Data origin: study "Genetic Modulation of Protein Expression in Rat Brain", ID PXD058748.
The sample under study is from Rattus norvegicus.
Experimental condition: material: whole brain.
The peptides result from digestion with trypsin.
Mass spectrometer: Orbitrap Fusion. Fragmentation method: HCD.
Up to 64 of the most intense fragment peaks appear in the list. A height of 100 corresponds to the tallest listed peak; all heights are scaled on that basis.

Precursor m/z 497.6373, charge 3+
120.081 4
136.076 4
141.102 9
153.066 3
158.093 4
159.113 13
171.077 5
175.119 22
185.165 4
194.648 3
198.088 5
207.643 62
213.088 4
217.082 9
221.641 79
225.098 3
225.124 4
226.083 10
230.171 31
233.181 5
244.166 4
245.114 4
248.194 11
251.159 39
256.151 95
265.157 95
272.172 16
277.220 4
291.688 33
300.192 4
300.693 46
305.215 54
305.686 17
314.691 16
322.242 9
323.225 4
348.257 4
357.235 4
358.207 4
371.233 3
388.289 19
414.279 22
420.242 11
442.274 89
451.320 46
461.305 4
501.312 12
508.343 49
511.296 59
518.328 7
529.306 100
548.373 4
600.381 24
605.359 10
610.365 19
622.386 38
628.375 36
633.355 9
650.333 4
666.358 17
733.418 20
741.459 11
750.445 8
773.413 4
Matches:
1) [TMTpro]-HSVIQNGK[TMTpro]	0.99
Matched intensity: 66% | Backbone bonds with an ion: 7 of 7 | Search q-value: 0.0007 | Organism: Rattus norvegicus | Measured neutral mass: 1489.890 Da | Residues the ladder does not order: none
Identified fragments:
ion	m/z
b1 2+	221.641
b2-H2O 2+	256.151
b2 2+	265.157
SVI internal	300.192
whole tag	305.215
b3-H2O 2+	305.686
b3 2+	314.691
b4 2+	371.233
a1	414.279
b1	442.274
y1	451.320
a2	501.312
y2	508.343
b2-H2O	511.296
b2	529.306
a3	600.381
y3-NH3	605.359
b3-H2O	610.365
y3	622.386
b3	628.375
y4-NH3	733.418
b4	741.459
y4	750.445